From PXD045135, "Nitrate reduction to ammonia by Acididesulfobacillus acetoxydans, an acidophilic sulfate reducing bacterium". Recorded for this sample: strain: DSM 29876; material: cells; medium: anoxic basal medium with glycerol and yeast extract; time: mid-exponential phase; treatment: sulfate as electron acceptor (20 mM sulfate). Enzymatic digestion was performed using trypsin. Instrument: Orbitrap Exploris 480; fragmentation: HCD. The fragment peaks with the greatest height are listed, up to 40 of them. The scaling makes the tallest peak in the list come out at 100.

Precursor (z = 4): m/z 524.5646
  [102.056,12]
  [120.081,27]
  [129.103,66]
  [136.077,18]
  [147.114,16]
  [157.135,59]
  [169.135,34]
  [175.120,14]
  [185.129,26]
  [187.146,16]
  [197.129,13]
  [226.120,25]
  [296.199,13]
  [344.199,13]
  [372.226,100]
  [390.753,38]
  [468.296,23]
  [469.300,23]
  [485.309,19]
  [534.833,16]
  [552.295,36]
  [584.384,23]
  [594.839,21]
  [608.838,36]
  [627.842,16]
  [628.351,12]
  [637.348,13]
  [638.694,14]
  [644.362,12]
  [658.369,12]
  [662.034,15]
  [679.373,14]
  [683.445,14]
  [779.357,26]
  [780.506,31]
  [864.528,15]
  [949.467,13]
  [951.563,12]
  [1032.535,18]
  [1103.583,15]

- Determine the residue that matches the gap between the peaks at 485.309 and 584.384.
  Gap: 99.075 | Match: valine (V) | Residue mass: 99.068

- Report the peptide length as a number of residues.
  19 residues in total.

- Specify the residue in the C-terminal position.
  Lysine (K)

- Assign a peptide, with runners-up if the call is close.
  1. AIKEGKFAEEIVPVVIPQK | 0.99

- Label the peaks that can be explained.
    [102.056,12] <immonium E>
  [120.081,27] <immonium F>
  [129.103,66] <y1-H2O>
  [136.077,18] <?>
  [147.114,16] <y1>
  [157.135,59] <a2>
  [169.135,34] <internal VP-CO>
  [175.120,14] <?>
  [185.129,26] <b2>
  [187.146,16] <?>
  [197.129,13] <internal VP>
  [226.120,25] <internal PQ>
  [296.199,13] <b3-NH3>
  [344.199,13] <?>
  [372.226,100] <y3>
  [390.753,38] <y7++>
  [468.296,23] <?>
  [469.300,23] <?>
  [485.309,19] <y4>
  [534.833,16] <?>
  [552.295,36] <b10++>
  [584.384,23] <y5>
  [594.839,21] <?>
  [608.838,36] <b11++>
  [627.842,16] <?>
  [628.351,12] <?>
  [637.348,13] <?>
  [638.694,14] <?>
  [644.362,12] <?>
  [658.369,12] <b12++>
  [662.034,15] <?>
  [679.373,14] <?>
  [683.445,14] <y6>
  [779.357,26] <?>
  [780.506,31] <y7>
  [864.528,15] <?>
  [949.467,13] <?>
  [951.563,12] <?>
  [1032.535,18] <?>
  [1103.583,15] <b10>